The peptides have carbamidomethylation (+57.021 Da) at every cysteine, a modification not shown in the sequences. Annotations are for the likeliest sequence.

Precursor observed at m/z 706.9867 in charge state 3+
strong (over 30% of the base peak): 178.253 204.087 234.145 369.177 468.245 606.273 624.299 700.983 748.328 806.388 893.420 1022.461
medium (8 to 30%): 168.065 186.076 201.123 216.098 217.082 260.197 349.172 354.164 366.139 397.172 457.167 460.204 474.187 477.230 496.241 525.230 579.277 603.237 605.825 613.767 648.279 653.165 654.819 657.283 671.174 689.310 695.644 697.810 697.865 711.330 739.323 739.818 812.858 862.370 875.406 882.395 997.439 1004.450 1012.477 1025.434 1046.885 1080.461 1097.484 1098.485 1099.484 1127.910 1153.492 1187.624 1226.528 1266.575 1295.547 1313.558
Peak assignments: 201.123: VT internal, 216.098: QS internal, 217.082: ES internal, 234.145: y2, 349.172: y3, 354.164: y6++, 397.172: DN[Ammonia-loss]AL internal, 460.204: y4-NH3, 468.245: a5, 477.230: y4, 496.241: b5, 606.273: y5, 624.299: b6, 689.310: y6-H2O, 700.983: prec-H2O+++, 711.330: b7, 739.323: y14-H2O++, 739.818: y14-NH3++, 748.328: y14++, 806.388: y7, 875.406: y8-H2O, 882.395: b9, 893.420: y8, 1004.450: y9-H2O, 1022.461: y9, 1080.461: b11-NH3, 1097.484: b11, 1098.485: b11 M+1, 1226.528: b12, 1295.547: b13-H2O, 1313.558: b13
Putative IDs:
- VDN[Ammonia-loss]ALQSGNSQESVTEQDSK [65%]
Measured neutral mass: 2117.938 Da

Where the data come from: Sample species: Homo sapiens. The protease used was trypsin. Tandem mass spectra were obtained on Orbitrap Fusion Lumos by means of HCD fragmentation.